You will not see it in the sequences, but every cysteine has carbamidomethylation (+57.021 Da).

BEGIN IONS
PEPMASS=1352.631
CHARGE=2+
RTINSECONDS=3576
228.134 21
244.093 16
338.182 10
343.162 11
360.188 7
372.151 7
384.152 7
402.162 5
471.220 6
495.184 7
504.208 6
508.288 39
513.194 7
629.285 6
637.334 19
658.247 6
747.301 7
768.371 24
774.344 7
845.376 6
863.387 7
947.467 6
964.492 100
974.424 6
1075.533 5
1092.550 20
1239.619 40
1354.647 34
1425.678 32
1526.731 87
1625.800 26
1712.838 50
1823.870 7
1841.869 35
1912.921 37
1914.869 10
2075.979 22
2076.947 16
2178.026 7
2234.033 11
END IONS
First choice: VQDQGTYAESVTADFQPVMEGLYR
Chance of being right: 99%
Calculated monoisotopic mass: 2703.2486 Da
Explained intensity: 90%
From protein: Uncharacterized protein (MXAN_2462, Q1D9J1)
Protein positions: 262-285
Precursor neutral mass: 2703.247 Da
Order taken from the database: V1-Q2, G5-T6, P17-V18, G21-L22, Y23-R24
Ion assignments:
964.492	y8
1526.731	y13
1712.838	y15
1239.619	y10
508.288	y4
1912.921	y17
1841.869	y16
1354.647	y11
1425.678	y12
1625.800	y14
768.371	y6
2075.979	y18
228.134	b2
1092.550	y9
637.334	y5
244.093	internal-QD
343.162	b3
2234.033	y20
338.182	y2
1823.870	y16-H2O
372.151	internal-QDQ
774.344	b7-H2O
863.387	b8
845.376	b8-H2O
974.424	b9-H2O
471.220	b4
629.285	b6
947.467	y8-NH3
402.162	internal-DQGT
1075.533	y9-NH3

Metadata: The sample under study is from Myxococcus xanthus DK 1622. The sample: strain: DK1622 derivative. Digested with trypsin. Spectra from Q Exactive.